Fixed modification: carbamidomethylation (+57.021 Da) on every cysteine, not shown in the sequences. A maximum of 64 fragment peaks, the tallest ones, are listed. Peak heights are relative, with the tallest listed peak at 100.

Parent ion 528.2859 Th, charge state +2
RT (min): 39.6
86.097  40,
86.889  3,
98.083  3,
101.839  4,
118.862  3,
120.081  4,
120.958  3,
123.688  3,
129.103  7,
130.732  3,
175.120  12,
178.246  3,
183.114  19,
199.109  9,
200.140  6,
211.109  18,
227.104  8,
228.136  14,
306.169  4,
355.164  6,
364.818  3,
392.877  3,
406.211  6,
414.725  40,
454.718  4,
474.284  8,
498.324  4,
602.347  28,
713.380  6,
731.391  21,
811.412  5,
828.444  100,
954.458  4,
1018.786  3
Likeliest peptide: LNPEQWLR [high]
Modified residues: none; Mass error: +1.2 ppm; Intensity explained: 80%; Residues whose order the peaks leave open: L1-N2, W6-L7
Explained peaks: 86.097 -> imm L/I | 175.120 -> y1 | 199.109 -> internal-PE-CO | 200.140 -> a2 | 211.109 -> b2-NH3 | 227.104 -> internal-PE | 228.136 -> b2 | 355.164 -> internal-PEQ | 406.211 -> y6-NH3++ | 414.725 -> y6++ | 474.284 -> y3 | 602.347 -> y4 | 713.380 -> y5-H2O | 731.391 -> y5 | 811.412 -> y6-NH3 | 828.444 -> y6

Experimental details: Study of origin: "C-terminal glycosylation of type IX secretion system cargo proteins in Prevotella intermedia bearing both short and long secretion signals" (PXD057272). Sample species: Prevotella intermedia ATCC 25611 = DSM 20706. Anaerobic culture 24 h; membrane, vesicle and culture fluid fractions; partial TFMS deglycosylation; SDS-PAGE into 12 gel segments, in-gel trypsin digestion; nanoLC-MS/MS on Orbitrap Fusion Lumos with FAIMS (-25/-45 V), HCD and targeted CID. Conditions of this sample: strain: ATCC 25611; medium: brain-heart infusion and tryptic soy broth with hemin, vitamin K and cysteine; time: 24 h growth. Digestion of the proteins employed trypsin. What were the spectra measured on? Orbitrap Fusion Lumos.